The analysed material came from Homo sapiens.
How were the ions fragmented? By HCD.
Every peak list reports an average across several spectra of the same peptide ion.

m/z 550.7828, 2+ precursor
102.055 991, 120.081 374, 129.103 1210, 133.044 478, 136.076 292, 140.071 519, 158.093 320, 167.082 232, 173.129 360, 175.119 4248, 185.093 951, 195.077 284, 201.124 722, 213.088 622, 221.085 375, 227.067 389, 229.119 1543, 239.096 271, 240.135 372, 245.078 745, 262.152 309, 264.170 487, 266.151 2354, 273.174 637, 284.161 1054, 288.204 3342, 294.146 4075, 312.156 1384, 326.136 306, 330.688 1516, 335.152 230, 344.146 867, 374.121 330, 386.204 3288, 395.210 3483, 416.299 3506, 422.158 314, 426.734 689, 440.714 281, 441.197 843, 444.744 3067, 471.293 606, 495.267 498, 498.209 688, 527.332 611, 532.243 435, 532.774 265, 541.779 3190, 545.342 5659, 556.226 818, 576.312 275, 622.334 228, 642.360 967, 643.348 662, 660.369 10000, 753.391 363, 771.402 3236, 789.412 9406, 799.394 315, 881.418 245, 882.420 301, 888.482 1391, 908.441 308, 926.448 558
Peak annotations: 102.055 Imm-E, 158.093 y1-NH3, 173.129 int(TV-CO), 175.119 y1, 185.093 a2, 195.077 b2-H2O, 201.124 int(TV), 213.088 b2, 227.067 int(ED-H2O), 229.119 int(VE), 245.078 int(ED), 264.170 y4-H2O 2+, 273.174 y4 2+, 284.161 a3, 288.204 y2, 294.146 b3-H2O, 312.156 b3, 326.136 int(VED-H2O), 330.688 y5 2+, 344.146 int(VED), 374.121 int(EDE), 386.204 y6-H2O 2+, 395.210 y6 2+, 416.299 y3, 441.197 b4, 444.744 y7 2+, 495.267 y8 2+, 527.332 y4-H2O, 541.779 precursor-H2O 2+, 545.342 y4, 556.226 b5, 642.360 y5-H2O, 643.348 y5-NH3, 660.369 y5, 771.402 y6-H2O, 789.412 y6, 888.482 y7, 908.441 b8-H2O, 926.448 b8
What it could be:
#1 Q[-17.0265]TVEDEKLR, 0.99
PTMs: cyclisation to pyroglutamate on Q1
Explained intensity: 86%
Protein: Heat shock-related 70 kDa protein 2 (HSPA2, P54652)
Location: 554-562